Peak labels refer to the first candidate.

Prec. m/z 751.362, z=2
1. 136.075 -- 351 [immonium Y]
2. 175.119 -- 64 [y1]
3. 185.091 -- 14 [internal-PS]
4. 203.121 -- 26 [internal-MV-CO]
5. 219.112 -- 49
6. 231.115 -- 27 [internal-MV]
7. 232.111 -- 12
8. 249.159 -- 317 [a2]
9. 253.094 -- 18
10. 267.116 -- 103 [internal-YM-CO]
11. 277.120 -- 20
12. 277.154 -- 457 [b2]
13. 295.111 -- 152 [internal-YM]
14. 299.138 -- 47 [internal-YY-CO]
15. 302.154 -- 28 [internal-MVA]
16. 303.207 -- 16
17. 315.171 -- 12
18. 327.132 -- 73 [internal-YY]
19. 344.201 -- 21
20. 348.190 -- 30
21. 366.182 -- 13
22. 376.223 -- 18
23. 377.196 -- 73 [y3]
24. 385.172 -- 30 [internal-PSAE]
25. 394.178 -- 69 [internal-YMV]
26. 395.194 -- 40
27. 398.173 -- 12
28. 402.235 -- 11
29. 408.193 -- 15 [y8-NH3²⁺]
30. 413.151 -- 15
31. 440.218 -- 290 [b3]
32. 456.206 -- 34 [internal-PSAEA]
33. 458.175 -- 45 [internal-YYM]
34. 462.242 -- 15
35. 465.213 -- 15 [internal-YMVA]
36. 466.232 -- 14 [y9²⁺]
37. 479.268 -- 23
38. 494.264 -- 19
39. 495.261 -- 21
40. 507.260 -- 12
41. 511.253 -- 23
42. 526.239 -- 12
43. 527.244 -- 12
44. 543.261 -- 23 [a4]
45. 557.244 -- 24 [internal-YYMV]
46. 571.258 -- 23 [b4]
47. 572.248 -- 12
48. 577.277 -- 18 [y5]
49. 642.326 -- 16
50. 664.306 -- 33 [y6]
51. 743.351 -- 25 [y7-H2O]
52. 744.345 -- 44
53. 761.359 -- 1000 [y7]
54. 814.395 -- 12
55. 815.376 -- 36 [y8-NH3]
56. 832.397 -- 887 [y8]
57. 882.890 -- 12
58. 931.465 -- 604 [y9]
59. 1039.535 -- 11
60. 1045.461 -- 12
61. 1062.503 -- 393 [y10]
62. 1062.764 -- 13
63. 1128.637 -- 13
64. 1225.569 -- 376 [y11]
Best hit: LYYMVAPSAEAMR (prob. 99%)
Elemental formula: C67H104N16O19S2
Calculated monoisotopic mass: 1500.7105 Da
Bond coverage: 9 of 12
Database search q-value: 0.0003
Measured neutral mass: 1500.709 Da
Order taken from the database: L1-Y2, A9-E10, A11-M12

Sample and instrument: Proteins were proteolysed with trypsin. Source instrument: Orbitrap Fusion Lumos.